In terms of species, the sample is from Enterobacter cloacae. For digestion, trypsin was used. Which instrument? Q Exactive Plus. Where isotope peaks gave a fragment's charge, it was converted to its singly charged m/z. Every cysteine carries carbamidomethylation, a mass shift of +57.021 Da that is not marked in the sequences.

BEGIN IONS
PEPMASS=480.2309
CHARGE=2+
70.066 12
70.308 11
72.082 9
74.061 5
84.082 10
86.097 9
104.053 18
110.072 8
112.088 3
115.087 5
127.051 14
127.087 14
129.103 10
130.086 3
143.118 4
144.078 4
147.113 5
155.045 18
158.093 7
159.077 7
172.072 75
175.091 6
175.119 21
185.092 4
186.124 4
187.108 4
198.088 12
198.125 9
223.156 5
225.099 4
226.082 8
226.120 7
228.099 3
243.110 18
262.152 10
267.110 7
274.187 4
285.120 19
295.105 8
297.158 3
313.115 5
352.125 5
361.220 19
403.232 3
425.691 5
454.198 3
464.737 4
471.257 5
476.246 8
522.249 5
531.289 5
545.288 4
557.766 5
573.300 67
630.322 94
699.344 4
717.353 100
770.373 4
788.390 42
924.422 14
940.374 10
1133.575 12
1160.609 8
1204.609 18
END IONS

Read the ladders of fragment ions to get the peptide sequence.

From precursor m/z 480.2309 and charge 2+, the neutral mass comes to 958.447 Da.

From the C-terminus, the y series, with water plus one proton (19.018) as its origin:
y1 175.119: +156.101 = R
y2 262.152: +87.033 = S
y3 361.220: +99.068 = V
y4 476.246: +115.026 = D
y5 573.300: +97.054 = P
y6 630.322: +57.022 = G
y7 717.353: +87.031 = S
y8 788.390: +71.037 = A
Gap between the last y ion and the whole peptide (MH+): 171.06 = maybe G + N; order not shown

From the N-terminus, the b series, with one proton (1.007) as its origin:
b2 172.072: +171.065 = maybe G + N; order not shown
b3 243.110: +71.038 = A

These steps get as far as [171.065]ASGPDVSR, leaving the gaps open.

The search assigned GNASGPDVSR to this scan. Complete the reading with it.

- GN: calculated 171.064, observed 171.065
Its calculated mass is 958.447 Da, and the precursor gives 958.447.

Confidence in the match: 0.99
Ion assignments:
P immonium 70.07
V immonium 72.08
R-NH3 immonium 112.09
a2 144.08
b2-NH3 155.05
y1-NH3 158.09
int. AS 159.08
b2 172.07
y1 175.12
int. VS 187.11
b3-H2O 225.10
b3-NH3 226.08
b3 243.11
y2 262.15
b4-NH3 313.12
y3 361.22
y4 476.25
y5 573.30
y6 630.32
y7-H2O 699.34
y7 717.35
y8 788.39